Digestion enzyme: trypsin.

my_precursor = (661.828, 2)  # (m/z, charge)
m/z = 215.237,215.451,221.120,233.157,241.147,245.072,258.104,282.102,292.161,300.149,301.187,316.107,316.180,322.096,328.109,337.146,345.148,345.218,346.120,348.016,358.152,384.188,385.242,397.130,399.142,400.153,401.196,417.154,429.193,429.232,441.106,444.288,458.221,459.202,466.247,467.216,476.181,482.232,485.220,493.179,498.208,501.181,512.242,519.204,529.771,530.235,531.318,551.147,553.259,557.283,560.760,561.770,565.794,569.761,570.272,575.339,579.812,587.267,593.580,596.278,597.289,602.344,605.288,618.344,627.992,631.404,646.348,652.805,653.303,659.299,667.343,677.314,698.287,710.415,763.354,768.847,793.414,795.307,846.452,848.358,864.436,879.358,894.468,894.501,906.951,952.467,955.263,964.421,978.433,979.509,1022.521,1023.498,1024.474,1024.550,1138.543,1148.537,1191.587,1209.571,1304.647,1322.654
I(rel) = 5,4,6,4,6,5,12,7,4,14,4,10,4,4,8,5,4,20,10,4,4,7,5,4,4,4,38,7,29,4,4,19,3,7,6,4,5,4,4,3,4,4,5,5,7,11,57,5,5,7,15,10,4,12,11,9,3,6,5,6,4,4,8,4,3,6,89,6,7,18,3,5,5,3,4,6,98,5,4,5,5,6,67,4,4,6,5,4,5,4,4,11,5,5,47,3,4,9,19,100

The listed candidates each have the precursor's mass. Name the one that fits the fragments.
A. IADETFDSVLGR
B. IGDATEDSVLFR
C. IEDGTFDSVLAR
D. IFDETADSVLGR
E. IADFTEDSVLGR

A fits best. Matched ions (b and y): 17 for A, 5 for B, 4 for C, 10 for D and 13 for E.

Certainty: 99%
What each peak is: 300.149 = b3; 328.109 = internal DET-H2O; 345.218 = y3; 346.120 = internal DET; 429.193 = b4; 444.288 = y4; 512.242 = b5-H2O; 530.235 = b5; 531.318 = y5; 560.760 = y10-H2O(2+); 569.761 = y10(2+); 596.278 = y11-H2O(2+); 605.288 = y11(2+); 646.348 = y6; 653.303 = precursor-NH3(2+); 659.299 = b6-H2O; 677.314 = b6; 793.414 = y7; 879.358 = b8; 894.468 = y8; 978.433 = b9; 1023.498 = y9; 1138.543 = y10; 1148.537 = b11; 1191.587 = y11-H2O; 1209.571 = y11; 1322.654 = precursor